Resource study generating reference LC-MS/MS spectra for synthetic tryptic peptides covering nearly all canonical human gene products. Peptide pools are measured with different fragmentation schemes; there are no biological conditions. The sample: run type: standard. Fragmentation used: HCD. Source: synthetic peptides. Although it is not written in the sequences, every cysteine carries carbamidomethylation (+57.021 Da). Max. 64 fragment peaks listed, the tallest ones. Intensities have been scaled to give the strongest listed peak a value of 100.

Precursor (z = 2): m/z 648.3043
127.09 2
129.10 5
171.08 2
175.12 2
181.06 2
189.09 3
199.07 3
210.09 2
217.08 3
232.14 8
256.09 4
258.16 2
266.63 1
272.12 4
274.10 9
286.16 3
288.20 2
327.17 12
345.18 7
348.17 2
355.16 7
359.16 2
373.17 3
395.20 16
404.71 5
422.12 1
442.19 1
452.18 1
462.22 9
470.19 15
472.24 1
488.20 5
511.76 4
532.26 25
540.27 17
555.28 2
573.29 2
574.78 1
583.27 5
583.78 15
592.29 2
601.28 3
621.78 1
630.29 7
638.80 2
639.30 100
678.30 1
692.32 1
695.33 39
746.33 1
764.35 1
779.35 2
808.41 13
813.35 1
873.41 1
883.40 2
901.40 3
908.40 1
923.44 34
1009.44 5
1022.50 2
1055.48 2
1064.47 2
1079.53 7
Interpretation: ESGVDIYHYGR
ID confidence: very high
Next best: -
PTMs: none | Elemental formula: C57H82N16O19 | Calculated mass: 1294.5942 Da | Error: -0.1 ppm | Observed mass: 1294.594 Da | Order not shown by the fragments: none
Annotation: 639.30 prec-H2O^2; 695.33 y5; 923.44 y7; 532.26 y4; 540.27 y9^2; 395.20 y3; 583.78 y10^2; 470.19 b5-H2O; 808.41 y6; 274.10 b3; 462.22 y7^2; 232.14 y2; 355.16 b4-H2O; 345.18 a4; 1079.53 y9; 404.71 y6^2; 488.20 b5; 583.27 b6-H2O; 511.76 y8^2; 272.12 int(GVD); 256.09 b3-H2O; 601.28 b6; 217.08 b2; 373.17 b4; 199.07 b2-H2O; 189.09 a2; 901.40 b8; 573.29 a6; 359.16 int(SGVD); 883.40 b8-H2O; 1022.50 y8; 348.17 y5^2; 175.12 y1; 1064.47 b9; 746.33 b7-H2O; 574.78 y10-H2O^2; 764.35 b7; 873.41 a8; 678.30 y5-NH3
Likely interfering peptide: VWTESSSDDLR, charge 2, m/z 647.80; its peaks: 286.16 b2; 288.20 y2; 692.32 y6; 779.35 y7; 908.40 y8; 1009.44 y9